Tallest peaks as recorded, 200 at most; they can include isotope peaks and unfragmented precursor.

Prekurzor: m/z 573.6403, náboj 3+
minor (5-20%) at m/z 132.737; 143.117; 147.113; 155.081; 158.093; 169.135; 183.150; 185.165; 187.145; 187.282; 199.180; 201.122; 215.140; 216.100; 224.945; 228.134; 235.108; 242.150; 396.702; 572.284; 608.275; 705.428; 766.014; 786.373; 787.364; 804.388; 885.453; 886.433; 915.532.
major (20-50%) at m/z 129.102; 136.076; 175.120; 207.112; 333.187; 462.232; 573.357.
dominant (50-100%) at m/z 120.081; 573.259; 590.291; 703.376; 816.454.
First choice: YATNSPGIVLLQESAR
Match confidence: almost certain, 99%
Chemical formula: C75H123N21O25 | Theoretical neutral mass: 1717.8999 Da | Share of listed intensity explained: 58% | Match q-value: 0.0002
Peak labels:
175.120 y1
333.187 y3
462.232 y4
590.291 y5
703.376 y6
816.454 y7
915.532 y8
235.108 b2
804.388 b8
158.093 y1-NH3
786.373 b8-H2O
787.364 b8-NH3
885.453 b9-H2O
886.433 b9-NH3
207.112 a2
155.081 internal PG
216.100 internal TN
242.150 internal LQ
136.076 imm Y

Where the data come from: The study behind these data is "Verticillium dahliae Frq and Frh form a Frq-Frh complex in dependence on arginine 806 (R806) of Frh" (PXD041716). Sampled organism(s): Verticillium dahliae JR2. The study tests whether the clock proteins Frq and Frh of the plant pathogenic fungus Verticillium dahliae form a complex, and whether this depends on arginine 806 of Frh. GFP pull-downs from strains expressing Frh-GFP or Frh(R806H)-GFP were compared with a wild-type control carrying free GFP, in three biological replicates. Conditions of this sample: strain: JR2; material: mycelium; medium: simulated xylem medium; time: 2 days; extract: GFP pull-down eluate. Digestion protease: trypsin. Data acquired on Q Exactive HF. Multiply charged fragments may be listed at their singly charged m/z, since the data were charge-deconvoluted.